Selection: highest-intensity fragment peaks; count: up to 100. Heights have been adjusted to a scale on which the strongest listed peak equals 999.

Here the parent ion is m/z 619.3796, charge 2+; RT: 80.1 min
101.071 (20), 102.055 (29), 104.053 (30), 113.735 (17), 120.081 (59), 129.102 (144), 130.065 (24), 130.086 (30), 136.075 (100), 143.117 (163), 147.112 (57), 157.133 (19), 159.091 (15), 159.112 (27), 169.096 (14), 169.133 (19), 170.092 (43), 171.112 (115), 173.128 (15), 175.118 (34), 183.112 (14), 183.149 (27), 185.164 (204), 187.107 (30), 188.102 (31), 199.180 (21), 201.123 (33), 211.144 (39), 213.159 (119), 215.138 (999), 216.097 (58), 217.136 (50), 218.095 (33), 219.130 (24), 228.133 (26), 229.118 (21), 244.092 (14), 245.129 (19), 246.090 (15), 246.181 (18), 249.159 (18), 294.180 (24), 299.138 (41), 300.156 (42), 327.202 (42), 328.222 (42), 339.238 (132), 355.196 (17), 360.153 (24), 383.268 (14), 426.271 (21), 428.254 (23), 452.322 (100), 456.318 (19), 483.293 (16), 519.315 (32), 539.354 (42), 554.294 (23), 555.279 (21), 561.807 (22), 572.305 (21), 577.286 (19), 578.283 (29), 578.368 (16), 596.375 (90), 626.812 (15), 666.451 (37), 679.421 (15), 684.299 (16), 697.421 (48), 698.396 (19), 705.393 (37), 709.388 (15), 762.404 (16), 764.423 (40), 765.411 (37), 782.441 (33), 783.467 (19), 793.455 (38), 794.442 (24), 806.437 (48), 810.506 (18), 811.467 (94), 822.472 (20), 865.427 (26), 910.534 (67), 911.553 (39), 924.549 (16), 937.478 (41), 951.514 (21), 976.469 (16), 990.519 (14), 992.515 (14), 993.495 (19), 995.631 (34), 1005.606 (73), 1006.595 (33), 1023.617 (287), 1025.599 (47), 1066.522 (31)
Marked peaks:
m/z 183.15: internal PI-CO
m/z 185.16: a_2
m/z 188.10: internal NT-CO
m/z 211.14: internal PI
m/z 213.16: b_2
m/z 215.14: y_2
m/z 216.10: internal NT
m/z 228.13: internal LN
m/z 327.20: b_3
m/z 328.22: y_3
m/z 339.24: internal PIK
m/z 355.20: internal GSPI
m/z 360.15: internal NTGS
m/z 426.27: internal SPIK
m/z 428.25: b_4
m/z 452.32: internal PIKI
m/z 456.32: y_4
m/z 554.29: b_6-H2O
m/z 555.28: b_6-NH3
m/z 572.31: b_6
m/z 666.45: y_6
m/z 764.42: b_8-H2O
m/z 765.41: b_8-NH3
m/z 782.44: b_8
m/z 810.51: y_8
m/z 910.53: b_9
m/z 911.55: y_9
m/z 1005.61: b_10-H2O
m/z 1006.60: b_10-NH3
m/z 1023.62: b_10
m/z 1025.60: y_10
Ranking: {"VLNTGSPIKIPV": 0.99}
Modifications: none
Theoretical neutral mass: 1236.7442 Da
Precursor mass error: +0.4 ppm
Backbone bonds with an ion: 7 of 11
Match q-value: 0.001
Organism: Marchantia polymorpha
Neutral mass: 1236.745 Da
Specificity: one end was not made by the enzyme

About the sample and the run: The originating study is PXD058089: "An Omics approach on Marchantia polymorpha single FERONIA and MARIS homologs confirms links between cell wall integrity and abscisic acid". Taxonomy: Marchantia polymorpha. Conditions of this sample: run type: fraction series; material: thallus with rhizoids; pooled conditions: Tak-1, Tak-2, Mpfer-1, Mpmri-1; extract: strong cation exchange fractionation; fraction: SCX fraction 6. Digested with trypsin. Instrument used: Q Exactive Plus. Fragmentation used: HCD.